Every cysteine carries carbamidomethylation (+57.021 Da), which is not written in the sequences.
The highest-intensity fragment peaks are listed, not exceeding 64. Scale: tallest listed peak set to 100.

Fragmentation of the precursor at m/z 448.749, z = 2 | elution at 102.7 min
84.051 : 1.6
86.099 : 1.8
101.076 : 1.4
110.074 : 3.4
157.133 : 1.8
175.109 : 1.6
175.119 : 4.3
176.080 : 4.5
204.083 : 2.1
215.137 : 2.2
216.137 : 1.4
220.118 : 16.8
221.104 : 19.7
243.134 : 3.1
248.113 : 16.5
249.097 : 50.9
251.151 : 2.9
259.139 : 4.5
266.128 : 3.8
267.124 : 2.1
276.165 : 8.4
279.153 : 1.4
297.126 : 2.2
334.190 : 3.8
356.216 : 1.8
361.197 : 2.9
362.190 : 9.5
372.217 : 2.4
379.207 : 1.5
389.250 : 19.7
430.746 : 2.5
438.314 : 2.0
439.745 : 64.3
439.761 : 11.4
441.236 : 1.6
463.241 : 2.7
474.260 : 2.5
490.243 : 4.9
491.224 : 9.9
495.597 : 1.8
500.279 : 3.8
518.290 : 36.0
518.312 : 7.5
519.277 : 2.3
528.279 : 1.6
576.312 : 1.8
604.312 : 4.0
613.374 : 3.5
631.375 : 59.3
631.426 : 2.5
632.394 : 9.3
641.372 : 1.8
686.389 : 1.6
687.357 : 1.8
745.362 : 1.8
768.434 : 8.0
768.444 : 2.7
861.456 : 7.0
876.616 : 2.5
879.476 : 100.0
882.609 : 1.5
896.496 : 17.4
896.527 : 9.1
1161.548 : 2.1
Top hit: QHLELTR
Reliability: high
Other candidates: n/a
Monoisotopic mass: 895.4876 Da
Explained intensity: 56%
Backbone bonds with an ion: 6 of 6
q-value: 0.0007
Residues the ladder does not order: none
Identified fragments: 175.119 y1, 215.137 internal LT, 243.134 internal LE, 248.113 b2-H2O, 249.097 b2-NH3, 251.151 internal HL, 259.139 y2-NH3, 266.128 b2, 276.165 y2, 356.216 internal LEL, 361.197 b3-H2O, 379.207 b3, 389.250 y3, 439.745 precursor-H2O(2+), 490.243 b4-H2O, 491.224 b4-NH3, 500.279 y4-H2O, 518.290 y4, 604.312 b5-NH3, 631.375 y5, 768.434 y6, 896.496 precursor

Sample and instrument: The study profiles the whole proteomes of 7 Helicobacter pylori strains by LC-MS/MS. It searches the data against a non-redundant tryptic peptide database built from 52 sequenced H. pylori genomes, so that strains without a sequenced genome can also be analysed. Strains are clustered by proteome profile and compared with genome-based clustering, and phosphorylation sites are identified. The sample: organism: Helicobacter pylori. Enzymatic digestion was performed using trypsin.